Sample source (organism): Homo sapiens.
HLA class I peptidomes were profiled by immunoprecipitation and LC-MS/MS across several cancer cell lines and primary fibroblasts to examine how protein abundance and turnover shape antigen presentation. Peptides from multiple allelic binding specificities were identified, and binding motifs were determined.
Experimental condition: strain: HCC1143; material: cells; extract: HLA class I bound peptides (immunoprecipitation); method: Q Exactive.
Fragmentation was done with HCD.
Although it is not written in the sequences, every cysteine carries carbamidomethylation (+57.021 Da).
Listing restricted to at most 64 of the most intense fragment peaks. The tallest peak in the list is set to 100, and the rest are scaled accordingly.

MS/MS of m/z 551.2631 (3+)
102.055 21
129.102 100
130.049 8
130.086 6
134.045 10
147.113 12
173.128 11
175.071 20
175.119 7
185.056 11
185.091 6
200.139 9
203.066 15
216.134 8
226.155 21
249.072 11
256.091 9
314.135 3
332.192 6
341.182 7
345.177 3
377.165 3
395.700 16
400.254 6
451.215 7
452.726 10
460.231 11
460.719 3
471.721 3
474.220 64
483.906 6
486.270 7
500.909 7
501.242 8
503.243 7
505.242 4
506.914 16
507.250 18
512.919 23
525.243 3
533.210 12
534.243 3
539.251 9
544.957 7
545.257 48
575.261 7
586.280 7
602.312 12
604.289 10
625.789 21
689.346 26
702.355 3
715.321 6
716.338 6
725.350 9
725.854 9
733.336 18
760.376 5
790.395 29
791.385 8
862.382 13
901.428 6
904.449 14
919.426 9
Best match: DSAKTTEETSKPKDD
Probability correct: 0.99
Modifications: none
Calculated monoisotopic mass: 1650.7584 Da
Mass error: +5.5 ppm
Bonds covered: 14 of 14
Species: Homo sapiens
Measured neutral mass: 1650.767 Da
Peak identities:
102.055  immonium E
134.045  y1
175.071  a2
185.056  b2-H2O
200.139  int(AK)
203.066  b2
216.134  int(SK)
226.155  int(KP)
249.072  y2
256.091  b3-H2O
341.182  int(PKD)
345.177  y6++
377.165  y3
395.700  y7++
451.215  y8-H2O++
460.231  y12+++
474.220  y4
483.906  y13+++
503.243  b5
512.919  y14+++
545.257  prec-H2O+++
575.261  y10++
586.280  b6-H2O
602.312  y5
604.289  b6
625.789  y11++
689.346  y6
702.355  b13++
715.321  b7-H2O
725.350  y13++
725.854  y13++ M+1
733.336  b7
790.395  y7
862.382  b8
901.428  y8-H2O
919.426  y8